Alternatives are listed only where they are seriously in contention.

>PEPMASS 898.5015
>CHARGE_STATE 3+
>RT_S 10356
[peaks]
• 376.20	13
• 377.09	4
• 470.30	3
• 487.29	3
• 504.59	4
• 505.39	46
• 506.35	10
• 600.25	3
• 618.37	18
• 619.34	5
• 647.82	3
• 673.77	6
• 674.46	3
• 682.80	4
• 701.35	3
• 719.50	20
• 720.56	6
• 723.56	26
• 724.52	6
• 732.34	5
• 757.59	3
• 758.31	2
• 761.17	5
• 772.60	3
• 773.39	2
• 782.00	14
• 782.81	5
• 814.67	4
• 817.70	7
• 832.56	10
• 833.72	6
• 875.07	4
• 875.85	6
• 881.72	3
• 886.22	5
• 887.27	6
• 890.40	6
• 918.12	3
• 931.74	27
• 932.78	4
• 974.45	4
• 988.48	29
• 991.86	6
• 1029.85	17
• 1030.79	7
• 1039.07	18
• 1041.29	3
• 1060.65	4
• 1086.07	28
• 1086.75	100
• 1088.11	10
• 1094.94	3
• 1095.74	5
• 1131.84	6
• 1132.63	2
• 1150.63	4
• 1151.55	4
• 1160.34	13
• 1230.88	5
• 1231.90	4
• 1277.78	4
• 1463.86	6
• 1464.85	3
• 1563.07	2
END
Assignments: {"y1": 376.20, "y1 isotope": 377.09, "y2": 505.39, "y2 isotope": 506.35, "y3": 618.37, "y3 isotope": 619.34, "y4": 719.50, "y4 isotope": 720.56, "b12-H2O(2+)": 723.56, "b13(2+)": 782.00, "b14(2+)": 817.70, "y5": 832.56, "y5 isotope": 833.72, "b15(2+)": 875.07, "b6": 890.40, "b16(2+)": 931.74, "b17(2+)": 988.48, "b18-H2O(2+)": 1029.85, "b19-H2O(2+)": 1086.07, "y9": 1230.88, "y9 isotope": 1231.90, "b10": 1277.78, "b12": 1463.86, "b12 isotope": 1464.85}
Putative peptide: (tmt)-TTESLETSAQSVVADILTLEK(tmt), 0.99
Monoisotopic mass: 2692.4788 Da; Organism: Paratrimastix pyriformis; Neutral mass: 2692.483 Da

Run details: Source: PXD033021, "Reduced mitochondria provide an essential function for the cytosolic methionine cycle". The sample is from Paratrimastix pyriformis. Experimental condition: material: cells; tmt channels: differential centrifugation subcellular fractions (LOPIT). Digestion enzyme: trypsin. MS2 spectra: CID, acquired on Orbitrap Fusion. Fragments were measured at unit resolution, so match them within 0.5 m/z.